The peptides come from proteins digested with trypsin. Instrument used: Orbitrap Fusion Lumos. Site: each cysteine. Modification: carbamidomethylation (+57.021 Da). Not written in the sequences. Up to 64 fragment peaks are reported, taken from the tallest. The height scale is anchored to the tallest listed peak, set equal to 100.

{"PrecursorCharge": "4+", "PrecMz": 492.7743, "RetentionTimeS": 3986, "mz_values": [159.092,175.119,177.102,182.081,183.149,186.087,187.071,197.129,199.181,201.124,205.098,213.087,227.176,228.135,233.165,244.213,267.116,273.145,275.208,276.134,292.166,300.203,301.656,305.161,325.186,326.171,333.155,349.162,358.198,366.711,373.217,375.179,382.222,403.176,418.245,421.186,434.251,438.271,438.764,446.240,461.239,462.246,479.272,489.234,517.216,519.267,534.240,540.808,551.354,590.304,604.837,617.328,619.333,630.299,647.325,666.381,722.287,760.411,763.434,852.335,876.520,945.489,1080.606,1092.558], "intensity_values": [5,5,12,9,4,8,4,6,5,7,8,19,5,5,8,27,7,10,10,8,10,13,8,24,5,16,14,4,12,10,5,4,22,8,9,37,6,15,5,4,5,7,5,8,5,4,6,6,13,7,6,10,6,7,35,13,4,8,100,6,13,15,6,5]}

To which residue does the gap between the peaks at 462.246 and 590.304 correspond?
Taking the difference yields 128.058, in agreement with glutamine (Q), residue mass 128.059.

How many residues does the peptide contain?
Residue count: 19.

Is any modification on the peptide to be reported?
No modification to report.

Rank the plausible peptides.
GPHGIQGIGAGFIPDIYKK - 0.99

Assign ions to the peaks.
763.434 (y6) | 647.325 (b7) | 382.222 (y6^2) | 213.087 (int PD) | 326.171 (int IPD) | 945.489 (b11) | 438.271 (y3) | 333.155 (int GAGF) | 876.520 (y7) | 666.381 (y5) | 551.354 (y4) | 177.102 (int GF-CO) | 292.166 (int YK) | 617.328 (int PDIYK) | 275.208 (y2) | 276.134 (int AGF) | 186.087 (int QG) | 489.234 (int PDIY) | 760.411 (b8) | 205.098 (int GF) | 590.304 (b6) | 462.246 (b5) | 630.299 (b7-NH3) | 540.808 (y9^2) | 434.251 (a5) | 604.837 (y11^2) | 1080.606 (y9) | 619.333 (a7) | 373.217 (y6-H2O^2) | 228.135 (int GIG) | 438.764 (y7^2) | 1092.558 (b12) | 349.162 (b4)

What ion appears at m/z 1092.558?
The signal at m/z 1092.558 is annotated b12: the first 12 residues (GPHGIQGIGAGF), charge 1+.

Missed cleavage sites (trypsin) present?
Total missed: 1 (after K18).